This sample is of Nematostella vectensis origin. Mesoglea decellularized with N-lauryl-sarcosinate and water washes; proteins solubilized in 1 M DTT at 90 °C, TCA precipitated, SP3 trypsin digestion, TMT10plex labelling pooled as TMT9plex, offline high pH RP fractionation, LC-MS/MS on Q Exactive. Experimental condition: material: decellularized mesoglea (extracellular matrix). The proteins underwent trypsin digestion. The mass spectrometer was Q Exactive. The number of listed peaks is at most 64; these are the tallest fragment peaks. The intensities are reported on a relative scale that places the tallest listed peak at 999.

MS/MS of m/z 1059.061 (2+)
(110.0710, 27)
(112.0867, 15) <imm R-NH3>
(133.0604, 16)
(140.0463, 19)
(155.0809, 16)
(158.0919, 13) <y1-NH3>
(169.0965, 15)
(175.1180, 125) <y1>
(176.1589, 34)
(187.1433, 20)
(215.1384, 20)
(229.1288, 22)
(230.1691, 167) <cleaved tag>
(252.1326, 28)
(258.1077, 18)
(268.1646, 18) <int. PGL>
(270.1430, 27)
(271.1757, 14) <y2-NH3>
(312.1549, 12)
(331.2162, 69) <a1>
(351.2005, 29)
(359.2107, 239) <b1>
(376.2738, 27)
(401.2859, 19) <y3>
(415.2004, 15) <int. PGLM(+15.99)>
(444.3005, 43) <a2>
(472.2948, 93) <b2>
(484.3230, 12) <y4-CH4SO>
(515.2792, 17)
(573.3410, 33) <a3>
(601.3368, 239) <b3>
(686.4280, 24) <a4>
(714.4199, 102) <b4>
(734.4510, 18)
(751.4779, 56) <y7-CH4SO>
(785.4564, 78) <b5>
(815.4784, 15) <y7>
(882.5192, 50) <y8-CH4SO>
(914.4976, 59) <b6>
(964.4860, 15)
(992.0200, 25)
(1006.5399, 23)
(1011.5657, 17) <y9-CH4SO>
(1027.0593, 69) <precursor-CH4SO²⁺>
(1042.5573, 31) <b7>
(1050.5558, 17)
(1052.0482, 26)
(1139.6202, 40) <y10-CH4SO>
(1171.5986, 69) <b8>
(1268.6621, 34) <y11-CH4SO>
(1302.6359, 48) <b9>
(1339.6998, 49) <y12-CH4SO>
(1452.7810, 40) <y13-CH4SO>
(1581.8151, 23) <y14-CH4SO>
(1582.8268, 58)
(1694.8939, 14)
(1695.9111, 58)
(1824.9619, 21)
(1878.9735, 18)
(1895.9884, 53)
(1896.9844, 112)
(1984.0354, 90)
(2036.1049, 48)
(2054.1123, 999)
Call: (+229.16)-EIEIAEQEMPGLM(+15.99)LLR
Probability: 98%
Competing matches: none found
Formula: C89[13C]4H158N21[15N]O29S2; Monoisotopic mass: 2116.1111 Da; Explained intensity: 50%; Source protein: Adenosylhomocysteinase (NEMVEDRAFT_v1g192745, A7SRK8); Protein positions: 68-83; Organism: Nematostella vectensis